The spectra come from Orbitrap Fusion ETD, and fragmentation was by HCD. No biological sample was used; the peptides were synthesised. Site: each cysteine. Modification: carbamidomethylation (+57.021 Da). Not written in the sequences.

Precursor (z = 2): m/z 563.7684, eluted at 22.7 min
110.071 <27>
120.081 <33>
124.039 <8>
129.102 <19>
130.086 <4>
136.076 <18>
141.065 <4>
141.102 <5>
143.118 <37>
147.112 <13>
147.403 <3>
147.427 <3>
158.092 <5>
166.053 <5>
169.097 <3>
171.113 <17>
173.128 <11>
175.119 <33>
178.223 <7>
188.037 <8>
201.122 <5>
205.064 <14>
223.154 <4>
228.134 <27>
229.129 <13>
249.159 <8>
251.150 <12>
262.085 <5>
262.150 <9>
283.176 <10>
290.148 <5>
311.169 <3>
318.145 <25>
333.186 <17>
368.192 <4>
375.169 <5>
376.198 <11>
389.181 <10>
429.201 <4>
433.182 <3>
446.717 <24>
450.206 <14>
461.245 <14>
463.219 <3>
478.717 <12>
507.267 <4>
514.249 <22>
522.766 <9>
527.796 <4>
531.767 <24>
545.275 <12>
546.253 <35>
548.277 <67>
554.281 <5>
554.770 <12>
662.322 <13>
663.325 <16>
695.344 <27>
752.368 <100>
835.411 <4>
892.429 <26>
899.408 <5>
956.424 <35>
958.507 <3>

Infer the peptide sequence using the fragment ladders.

With a charge of 2+, the precursor at m/z 563.7684 amounts to 1125.522 Da as a neutral molecule.

Here is the y series, read from the C-terminus and starting from water plus a proton (19.018):
y1 175.119: +156.101 = R
y2 262.150: +87.031 = S
y3 333.186: +71.036 = A
y4 461.245: +128.059 = Q
y5 548.277: +87.032 = S
y6 695.344: +147.067 = F
y7 752.368: +57.024 = G
y8 899.408: +147.040 = M(+15.99)
y9 956.424: +57.016 = G
Intact peptide (MH+) less the final y ion: 170.11 = possibly A + V, or G + L/I

We read the b series from the N-terminus, starting from a proton (1.007):
b2 171.113: +170.106 = possibly A + V, or G + L/I
b3 228.134: +57.021 = G
b4 375.169: +147.035 = M(+15.99)

That gives [gap 170.106]GM(+15.99)GFSQASR; these steps do not settle the rest.

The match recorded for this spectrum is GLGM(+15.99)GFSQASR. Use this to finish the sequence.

170.106 Da is GL, whose residues add up to 170.106.
Its calculated mass is 1125.524 Da, and the precursor gives 1125.522.

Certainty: 99%
Marked peaks: 175.12: y(1), 262.15: y(2), 333.19: y(3), 461.25: y(4), 548.28: y(5), 695.34: y(6), 752.37: y(7), 899.41: y(8), 450.21: y(8)(2+), 956.42: y(9), 478.72: y(9)(2+), 171.11: b(2), 228.13: b(3), 375.17: b(4), 158.09: y(1)-NH3, 835.41: y(8)-CH4SO, 892.43: y(9)-CH4SO, 446.72: y(9)-CH4SO(2+), 311.17: b(4)-CH4SO, 368.19: b(5)-CH4SO, 143.12: a(2), 531.77: p-CH4SO(2+), 205.06: int(GM(+15.99)), 262.09: int(GM(+15.99)G), 318.15: int(LGM(+15.99)), 120.08: imm F